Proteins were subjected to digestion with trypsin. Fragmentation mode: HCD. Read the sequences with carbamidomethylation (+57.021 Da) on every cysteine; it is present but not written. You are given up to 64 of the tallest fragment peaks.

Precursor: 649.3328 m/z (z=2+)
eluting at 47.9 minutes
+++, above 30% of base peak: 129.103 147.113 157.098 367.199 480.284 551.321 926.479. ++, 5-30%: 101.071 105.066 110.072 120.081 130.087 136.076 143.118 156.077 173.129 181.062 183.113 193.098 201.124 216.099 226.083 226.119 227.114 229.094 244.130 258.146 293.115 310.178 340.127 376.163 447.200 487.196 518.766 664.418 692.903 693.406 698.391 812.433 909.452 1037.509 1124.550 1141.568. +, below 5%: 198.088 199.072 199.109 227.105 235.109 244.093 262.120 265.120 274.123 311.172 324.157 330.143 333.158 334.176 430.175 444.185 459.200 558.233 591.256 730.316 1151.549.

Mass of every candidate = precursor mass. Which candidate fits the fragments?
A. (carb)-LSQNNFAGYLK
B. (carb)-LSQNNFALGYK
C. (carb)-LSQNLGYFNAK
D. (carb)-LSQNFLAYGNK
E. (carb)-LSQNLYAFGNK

Answer: B, (carb)-LSQNNFALGYK.

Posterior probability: 99%
Fragment ions:
Imm-Q: 101.071
Imm-F: 120.081
a(1): 129.103
y(1)-NH3: 130.087
Imm-Y: 136.076
y(1): 147.113
b(1): 157.098
internal SQ-H2O: 198.088
internal SQ: 216.099
b(2)-H2O: 226.119
internal NN: 229.094
b(2): 244.130
internal NF: 262.120
y(2): 310.178
internal SQN: 330.143
internal NFA: 333.158
internal LGY: 334.176
y(3): 367.199
internal NNF: 376.163
internal SQNN: 444.185
internal NNFA: 447.200
y(4): 480.284
y(5): 551.321
y(6): 698.391
b(6)-NH3: 730.316
y(7): 812.433
y(8)-NH3: 909.452
y(8): 926.479
y(9)-NH3: 1037.509
y(10)-NH3: 1124.550
y(10): 1141.568
b(10): 1151.549